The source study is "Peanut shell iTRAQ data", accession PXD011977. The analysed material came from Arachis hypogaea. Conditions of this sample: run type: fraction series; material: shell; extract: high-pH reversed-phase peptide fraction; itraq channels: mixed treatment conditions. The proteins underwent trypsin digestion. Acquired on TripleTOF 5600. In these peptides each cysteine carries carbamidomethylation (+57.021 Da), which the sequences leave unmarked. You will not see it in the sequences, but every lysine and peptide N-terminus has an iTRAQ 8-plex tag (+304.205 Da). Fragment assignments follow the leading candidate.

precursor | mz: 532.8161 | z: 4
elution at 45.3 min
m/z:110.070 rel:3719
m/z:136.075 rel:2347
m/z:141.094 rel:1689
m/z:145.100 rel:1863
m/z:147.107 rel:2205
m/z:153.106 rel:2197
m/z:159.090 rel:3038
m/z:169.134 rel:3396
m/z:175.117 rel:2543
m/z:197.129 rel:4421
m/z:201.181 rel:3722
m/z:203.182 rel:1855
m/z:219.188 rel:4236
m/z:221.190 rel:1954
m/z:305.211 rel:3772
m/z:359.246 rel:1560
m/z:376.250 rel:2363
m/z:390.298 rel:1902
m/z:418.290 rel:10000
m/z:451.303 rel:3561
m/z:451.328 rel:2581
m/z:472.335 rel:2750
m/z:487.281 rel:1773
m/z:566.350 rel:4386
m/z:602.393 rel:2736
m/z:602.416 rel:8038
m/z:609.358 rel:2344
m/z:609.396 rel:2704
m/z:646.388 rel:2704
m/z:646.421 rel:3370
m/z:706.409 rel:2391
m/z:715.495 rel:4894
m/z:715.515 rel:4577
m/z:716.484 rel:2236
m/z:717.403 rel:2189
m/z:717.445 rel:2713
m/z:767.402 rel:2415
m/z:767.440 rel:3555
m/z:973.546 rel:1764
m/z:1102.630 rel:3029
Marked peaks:
175.117,y1
359.246,y3
487.281,y9(2+)
1102.630,y10
706.409,y13(2+)
418.290,b1
717.445,b4
390.298,a1
110.070,imm(H)
305.211,tag ion
ID: IDIAPVIEGAVHHIALR - strong, 90%
Molecular formula: C90[13C]7H162N27[15N]O25
Theoretical neutral mass: 2127.2471 Da
Intensity explained: 27%
Bond coverage: 6 of 16
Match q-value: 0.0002